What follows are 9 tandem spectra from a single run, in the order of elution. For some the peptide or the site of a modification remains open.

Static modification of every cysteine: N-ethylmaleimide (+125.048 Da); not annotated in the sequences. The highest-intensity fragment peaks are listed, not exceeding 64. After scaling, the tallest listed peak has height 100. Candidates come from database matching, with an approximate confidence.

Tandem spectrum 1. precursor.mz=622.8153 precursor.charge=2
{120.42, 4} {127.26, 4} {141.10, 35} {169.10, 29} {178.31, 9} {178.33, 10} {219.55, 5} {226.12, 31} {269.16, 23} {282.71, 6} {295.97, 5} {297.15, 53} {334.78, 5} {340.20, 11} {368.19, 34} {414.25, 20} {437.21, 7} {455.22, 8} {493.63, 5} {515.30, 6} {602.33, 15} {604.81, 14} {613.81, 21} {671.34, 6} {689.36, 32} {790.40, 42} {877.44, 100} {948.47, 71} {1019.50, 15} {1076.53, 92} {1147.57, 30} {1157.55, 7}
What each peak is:
m/z 141.10: a2
m/z 169.10: b2
m/z 226.12: b3
m/z 269.16: a4
m/z 297.15: b4
m/z 340.20: a5
m/z 368.19: b5
m/z 414.25: y4
m/z 437.21: b6-H2O
m/z 455.22: b6
m/z 515.30: y5
m/z 602.33: y6
m/z 613.81: parent-H2O²⁺
m/z 671.34: y7-H2O
m/z 689.36: y7
m/z 790.40: y8
m/z 877.44: y9
m/z 948.47: y10
m/z 1019.50: y11
m/z 1076.53: y12
m/z 1147.57: y13
Possible peptides:
1. PAGAASTSSTPAAR | firm, 99%
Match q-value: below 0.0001; Residues whose order the peaks leave open: P11-R14

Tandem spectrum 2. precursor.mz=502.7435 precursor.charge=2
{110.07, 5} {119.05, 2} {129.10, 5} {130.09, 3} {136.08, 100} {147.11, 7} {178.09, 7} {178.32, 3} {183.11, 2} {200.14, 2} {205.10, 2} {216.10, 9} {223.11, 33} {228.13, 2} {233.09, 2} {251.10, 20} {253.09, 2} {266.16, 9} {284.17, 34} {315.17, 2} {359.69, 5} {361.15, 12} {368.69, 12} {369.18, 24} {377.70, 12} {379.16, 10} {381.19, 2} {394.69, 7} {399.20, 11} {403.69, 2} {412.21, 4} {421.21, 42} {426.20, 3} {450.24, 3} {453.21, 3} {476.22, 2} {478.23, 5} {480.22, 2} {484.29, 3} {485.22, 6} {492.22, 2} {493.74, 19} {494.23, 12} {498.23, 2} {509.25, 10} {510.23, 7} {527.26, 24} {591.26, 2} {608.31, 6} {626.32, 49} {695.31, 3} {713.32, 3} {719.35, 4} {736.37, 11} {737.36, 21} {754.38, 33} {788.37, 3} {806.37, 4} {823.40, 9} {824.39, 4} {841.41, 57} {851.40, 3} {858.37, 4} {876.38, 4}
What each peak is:
m/z 110.07: imm H
m/z 129.10: y1-H2O
m/z 130.09: y1-NH3
m/z 136.08: imm Y
m/z 147.11: y1
m/z 200.14: int QV-CO
m/z 216.10: int SQ
m/z 223.11: a2
m/z 228.13: int QV
m/z 233.09: b2-H2O
m/z 251.10: b2
m/z 253.09: int DH
m/z 266.16: y2-H2O
m/z 284.17: y2
m/z 315.17: int SQV
m/z 361.15: b3-H2O
m/z 368.69: y6-H2O²⁺
m/z 369.18: y6-NH3²⁺
m/z 377.70: y6²⁺
m/z 379.16: b3
m/z 381.19: y3-H2O
m/z 399.20: y3
m/z 412.21: y7-H2O²⁺
m/z 421.21: y7²⁺
m/z 450.24: a4
m/z 478.23: b4
m/z 480.22: int VQDH
m/z 493.74: parent-H2O²⁺
m/z 494.23: parent-NH3²⁺
m/z 509.25: y4-H2O
m/z 510.23: y4-NH3
m/z 527.26: y4
m/z 608.31: y5-H2O
m/z 626.32: y5
m/z 736.37: y6-H2O
m/z 737.36: y6-NH3
m/z 754.38: y6
m/z 823.40: y7-H2O
m/z 824.39: y7-NH3
m/z 841.41: y7
m/z 858.37: b7
Possible peptides:
1. YSQVQDHK | firm, 99%
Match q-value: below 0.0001; Residues whose order the peaks leave open: none

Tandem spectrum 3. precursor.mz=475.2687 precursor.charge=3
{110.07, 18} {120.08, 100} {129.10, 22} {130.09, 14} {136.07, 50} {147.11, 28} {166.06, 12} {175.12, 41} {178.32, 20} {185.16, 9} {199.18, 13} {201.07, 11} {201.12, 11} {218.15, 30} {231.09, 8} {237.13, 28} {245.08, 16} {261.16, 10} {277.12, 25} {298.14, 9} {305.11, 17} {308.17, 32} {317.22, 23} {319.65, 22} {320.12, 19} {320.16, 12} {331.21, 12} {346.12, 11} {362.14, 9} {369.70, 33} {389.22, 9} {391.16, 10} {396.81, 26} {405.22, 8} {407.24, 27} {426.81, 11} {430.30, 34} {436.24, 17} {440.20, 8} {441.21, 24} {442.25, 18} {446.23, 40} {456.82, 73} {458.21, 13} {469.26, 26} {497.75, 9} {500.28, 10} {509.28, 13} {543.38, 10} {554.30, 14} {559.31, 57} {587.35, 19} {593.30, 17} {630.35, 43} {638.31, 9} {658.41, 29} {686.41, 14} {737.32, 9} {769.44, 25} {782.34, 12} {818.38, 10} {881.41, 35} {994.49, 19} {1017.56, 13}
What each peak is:
m/z 110.07: imm H
m/z 120.08: imm F
m/z 129.10: y1-H2O
m/z 130.09: y1-NH3
m/z 147.11: y1
m/z 201.12: y2-NH3
m/z 218.15: y2
m/z 237.13: b2
m/z 308.17: b3
m/z 317.22: y3
m/z 407.24: b4
m/z 430.30: y4
m/z 441.21: b8²⁺
m/z 442.25: y12³⁺
m/z 469.26: parent-H2O³⁺
m/z 497.75: b9²⁺
m/z 500.28: y9-H2O²⁺
m/z 509.28: y9²⁺
m/z 543.38: y5
m/z 554.30: b5
m/z 658.41: y6
m/z 769.44: y7
m/z 881.41: b8
m/z 994.49: b9
m/z 1017.56: y9
Possible peptides:
1. VHAVFTE[Dehydrated]DLLVAK | tentative, 45%
2. VHAVFT[Dehydrated]EDLLVAK | tentative, 40%
The fragments leave the site open.
Protein: BY PROTMAP: gi|472586906|gb|EMS24405.1| survival factor 1 [Rhodosporidium toruloides NP11] gi|647394915|emb|CDR36150.1| RHTO0S01e15368g1_1 [Rhodosporidium toruloides] (FGENESH: predicted gene_1.706, A0A0K3C8N7); Species: Rhodotorula toruloides

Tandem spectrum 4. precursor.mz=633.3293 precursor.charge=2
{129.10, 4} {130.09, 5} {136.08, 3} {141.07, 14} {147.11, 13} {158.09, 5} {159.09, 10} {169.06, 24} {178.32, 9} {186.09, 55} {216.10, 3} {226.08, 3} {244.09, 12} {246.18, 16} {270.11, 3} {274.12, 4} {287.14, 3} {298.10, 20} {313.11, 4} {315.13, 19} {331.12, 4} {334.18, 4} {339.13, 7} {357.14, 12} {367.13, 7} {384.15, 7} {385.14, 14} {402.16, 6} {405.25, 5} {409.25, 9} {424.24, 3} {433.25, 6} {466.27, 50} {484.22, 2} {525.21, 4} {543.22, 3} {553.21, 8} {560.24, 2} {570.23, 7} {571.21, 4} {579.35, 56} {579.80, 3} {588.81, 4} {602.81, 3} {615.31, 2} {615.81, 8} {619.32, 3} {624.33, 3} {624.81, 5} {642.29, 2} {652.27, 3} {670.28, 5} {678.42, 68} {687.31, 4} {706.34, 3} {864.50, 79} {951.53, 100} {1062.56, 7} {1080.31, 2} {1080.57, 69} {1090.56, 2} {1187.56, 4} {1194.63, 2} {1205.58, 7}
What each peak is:
m/z 129.10: y1-H2O
m/z 130.09: y1-NH3
m/z 136.08: imm Y
m/z 147.11: y1
m/z 158.09: a2
m/z 159.09: imm W
m/z 169.06: b2-NH3
m/z 186.09: b2
m/z 216.10: int NE-CO
m/z 226.08: int NE-H2O
m/z 244.09: int NE
m/z 246.18: y2
m/z 274.12: int SW
m/z 287.14: a3
m/z 298.10: b3-NH3
m/z 313.11: int NES-H2O
m/z 315.13: b3
m/z 331.12: int NES
m/z 334.18: int LGY
m/z 384.15: b4-H2O
m/z 385.14: b4-NH3
m/z 402.16: b4
m/z 409.25: y3
m/z 424.24: y7-NH3²⁺
m/z 433.25: int VLGY
m/z 466.27: y4
m/z 570.23: b5-H2O
m/z 571.21: b5-NH3
m/z 579.35: y5
m/z 588.81: y10-H2O²⁺
m/z 624.33: parent-H2O²⁺
m/z 624.81: parent-NH3²⁺
m/z 670.28: b6-NH3
m/z 678.42: y6
m/z 687.31: b6
m/z 864.50: y7
m/z 951.53: y8
m/z 1062.56: y9-H2O
m/z 1080.57: y9
Possible peptides:
1. ANESWVLGYVK | firm, 99%
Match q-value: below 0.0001; Residues whose order the peaks leave open: A1-N2

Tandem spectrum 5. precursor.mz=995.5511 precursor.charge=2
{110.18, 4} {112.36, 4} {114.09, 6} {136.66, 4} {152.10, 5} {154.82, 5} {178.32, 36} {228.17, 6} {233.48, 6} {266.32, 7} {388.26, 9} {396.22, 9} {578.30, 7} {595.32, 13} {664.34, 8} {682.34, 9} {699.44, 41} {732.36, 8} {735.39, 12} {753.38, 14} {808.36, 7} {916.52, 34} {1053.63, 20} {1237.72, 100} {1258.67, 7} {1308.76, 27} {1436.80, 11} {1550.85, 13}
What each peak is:
m/z 388.26: y3
m/z 396.22: int PLAN
m/z 664.34: b8-H2O
m/z 682.34: b8
m/z 699.44: y6
m/z 735.39: b9-H2O
m/z 753.38: b9
m/z 916.52: y19²⁺
m/z 1053.63: y10
m/z 1237.72: y12
m/z 1308.76: y13
m/z 1436.80: y15
m/z 1550.85: y16
Possible peptides:
1. SAPLANGAAPSPSAVPTILQK | good, 90%
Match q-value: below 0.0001; Residues whose order the peaks leave open: S1-A2, P3-A5, G7-A8, P10-S11, P12-V15, P16-I18, L19-K21

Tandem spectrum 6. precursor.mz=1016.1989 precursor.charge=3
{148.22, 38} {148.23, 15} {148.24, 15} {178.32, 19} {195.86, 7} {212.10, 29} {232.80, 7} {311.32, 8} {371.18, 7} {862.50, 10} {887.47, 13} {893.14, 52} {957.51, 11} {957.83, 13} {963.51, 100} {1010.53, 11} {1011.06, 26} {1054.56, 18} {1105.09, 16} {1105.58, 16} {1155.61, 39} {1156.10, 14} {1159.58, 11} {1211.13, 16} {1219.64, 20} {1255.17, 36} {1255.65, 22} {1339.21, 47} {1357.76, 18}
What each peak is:
m/z 862.50: y15²⁺
m/z 963.51: y27³⁺
m/z 1010.53: parent-NH3³⁺
m/z 1011.06: y18²⁺
m/z 1054.56: y19²⁺
m/z 1105.09: y20²⁺
m/z 1155.61: y21²⁺
m/z 1211.13: y22-NH3²⁺
m/z 1219.64: y22²⁺
m/z 1255.17: y23²⁺
m/z 1339.21: y25²⁺
m/z 1357.76: y11
Possible peptides:
1. SAPNPAAQTTSPAQ[Deamidated]GPVIPQRLPFTEELK | fair, 80%

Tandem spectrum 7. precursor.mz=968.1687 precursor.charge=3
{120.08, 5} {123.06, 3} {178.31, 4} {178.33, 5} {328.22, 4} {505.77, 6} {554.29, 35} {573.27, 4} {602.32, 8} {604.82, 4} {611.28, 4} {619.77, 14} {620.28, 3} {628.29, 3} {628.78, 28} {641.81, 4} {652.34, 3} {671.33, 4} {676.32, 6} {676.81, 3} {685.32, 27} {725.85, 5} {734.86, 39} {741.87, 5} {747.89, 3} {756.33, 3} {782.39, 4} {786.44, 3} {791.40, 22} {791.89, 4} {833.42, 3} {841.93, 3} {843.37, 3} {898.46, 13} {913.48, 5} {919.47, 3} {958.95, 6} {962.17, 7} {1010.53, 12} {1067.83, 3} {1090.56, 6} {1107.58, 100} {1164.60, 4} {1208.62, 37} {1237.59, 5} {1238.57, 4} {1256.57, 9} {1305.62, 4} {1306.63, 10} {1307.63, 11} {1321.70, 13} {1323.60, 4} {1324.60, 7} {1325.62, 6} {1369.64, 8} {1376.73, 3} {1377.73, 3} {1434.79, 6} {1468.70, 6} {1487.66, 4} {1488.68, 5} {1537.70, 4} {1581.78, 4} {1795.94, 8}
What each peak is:
m/z 328.22: int LIT
m/z 505.77: y9²⁺
m/z 554.29: y10²⁺
m/z 602.32: y5
m/z 604.82: y11²⁺
m/z 619.77: b12-H2O²⁺
m/z 628.78: b12²⁺
m/z 676.81: b13-NH3²⁺
m/z 685.32: b13²⁺
m/z 725.85: b14-H2O²⁺
m/z 734.86: b14²⁺
m/z 756.33: b7
m/z 782.39: b15-H2O²⁺
m/z 791.40: b15²⁺
m/z 843.37: b8
m/z 898.46: b17²⁺
m/z 913.48: y8
m/z 962.17: parent-H2O³⁺
m/z 1010.53: y9
m/z 1090.56: y10-NH3
m/z 1107.58: y10
m/z 1208.62: y11
m/z 1369.64: b13
m/z 1434.79: y13
m/z 1468.70: b14
m/z 1581.78: b15
Possible peptides:
1. SPSSPHYSPSTQIVLITPPPVDAEIRN | good, 90%
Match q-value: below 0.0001; Residues whose order the peaks leave open: S1-Y7, P9-Q12, P20-D22, A23-N27

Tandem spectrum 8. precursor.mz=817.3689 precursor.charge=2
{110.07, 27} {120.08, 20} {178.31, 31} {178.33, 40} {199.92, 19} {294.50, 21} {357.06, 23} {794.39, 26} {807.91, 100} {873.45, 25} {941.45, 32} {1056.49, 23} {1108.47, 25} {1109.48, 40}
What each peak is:
m/z 120.08: imm F
m/z 794.39: y6
m/z 941.45: y7
m/z 1056.49: y8
Possible peptides:
1. NTSQFDFPYLMDR | good, 90%
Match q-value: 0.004; Residues whose order the peaks leave open: N1-F5, P8-R13

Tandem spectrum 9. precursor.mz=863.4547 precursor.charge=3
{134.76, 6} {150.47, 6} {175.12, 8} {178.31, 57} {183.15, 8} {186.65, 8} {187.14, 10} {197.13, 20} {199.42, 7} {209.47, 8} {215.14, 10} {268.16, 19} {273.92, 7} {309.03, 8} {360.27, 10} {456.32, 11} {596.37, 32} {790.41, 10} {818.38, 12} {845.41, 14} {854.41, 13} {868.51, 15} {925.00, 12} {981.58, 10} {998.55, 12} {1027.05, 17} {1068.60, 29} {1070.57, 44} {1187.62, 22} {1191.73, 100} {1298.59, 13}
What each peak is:
m/z 187.14: a2
m/z 197.13: b2-H2O
m/z 215.14: b2
m/z 268.16: b3-H2O
m/z 456.32: y4
m/z 596.37: y10²⁺
m/z 868.51: y7
m/z 925.00: y17²⁺
m/z 981.58: y8
m/z 998.55: y18²⁺
m/z 1027.05: y19²⁺
m/z 1070.57: y20²⁺
m/z 1187.62: y22²⁺
m/z 1191.73: y10
m/z 1298.59: b13
Possible peptides:
1. ITAYSGFGNNSEGVPLLFQHPIVK | good, 90%
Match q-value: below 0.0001; Protein: Xylose reductase (FGENESH: predicted gene_11.74, A0A0K3CLY8); Species: Rhodotorula toruloides; Residues whose order the peaks leave open: I1-T2, A3-Y4, G8-G13, P15-L16, F18-H20, P21-K24

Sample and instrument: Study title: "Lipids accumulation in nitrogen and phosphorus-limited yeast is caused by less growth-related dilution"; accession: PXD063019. Organisms in this study: Yarrowia lipolytica and Rhodotorula toruloides. Conditions of this sample: strain: IFO0880; material: cells; method: label-free data-dependent acquisition, Orbitrap Fusion Lumos. Proteins were digested with trypsin. Fragmented using HCD.